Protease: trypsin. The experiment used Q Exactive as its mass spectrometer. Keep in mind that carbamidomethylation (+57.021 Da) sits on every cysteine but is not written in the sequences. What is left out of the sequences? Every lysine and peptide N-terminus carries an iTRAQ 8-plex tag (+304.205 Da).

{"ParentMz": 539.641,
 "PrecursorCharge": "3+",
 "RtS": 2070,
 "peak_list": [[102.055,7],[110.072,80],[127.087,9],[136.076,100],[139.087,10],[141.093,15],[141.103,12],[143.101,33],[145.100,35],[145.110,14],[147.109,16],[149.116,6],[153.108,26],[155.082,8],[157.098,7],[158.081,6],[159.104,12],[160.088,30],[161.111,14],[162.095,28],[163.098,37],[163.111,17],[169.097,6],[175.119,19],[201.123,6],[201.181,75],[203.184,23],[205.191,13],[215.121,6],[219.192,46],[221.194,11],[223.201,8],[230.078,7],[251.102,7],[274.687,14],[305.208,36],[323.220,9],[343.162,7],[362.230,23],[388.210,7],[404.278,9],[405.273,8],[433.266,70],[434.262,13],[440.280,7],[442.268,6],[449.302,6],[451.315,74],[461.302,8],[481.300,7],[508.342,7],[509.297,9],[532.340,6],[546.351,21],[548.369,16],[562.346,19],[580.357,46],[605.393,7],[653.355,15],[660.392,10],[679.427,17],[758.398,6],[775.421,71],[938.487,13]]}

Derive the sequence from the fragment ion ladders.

Precursor m/z 539.641, charge 3+, neutral mass 1615.901 Da.

The y series is read from the C-terminus and starts from water plus a proton (19.018):
y1 451.315: +432.297 = K(+304.21)
y2 580.357: +129.042 = E
y3 679.427: +99.070 = V
Gap between the last y ion and the whole peptide (MH+): 937.48 = a gap of unknown composition

The b ladder begins at 1.007 (a proton) and is read from the N-terminus:
b1 433.266: +432.259 = Q with the terminal +304.21
b2 546.351: +113.085 = L/I
b3 660.392: +114.041 = N
b4 775.421: +115.029 = D
b5 938.487: +163.066 = Y
Last b ion to whole peptide (MH+, less water): 660.41 = a gap of unknown composition

The peptide assignment is QINDYVEK, for which the calculated mass is 1615.903 Da. Caveat: nothing in these steps tells L from I.

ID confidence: 0.99
Labelled peaks: 102.06 = Imm-E, 136.08 = Imm-Y, 305.21 = cleaved tag, 343.16 = IND internal, 405.27 = a1, 433.27 = b1, 451.32 = y1, 546.35 = b2, 562.35 = y2-H2O, 580.36 = y2, 660.39 = b3, 679.43 = y3, 758.40 = b4-NH3, 775.42 = b4, 938.49 = b5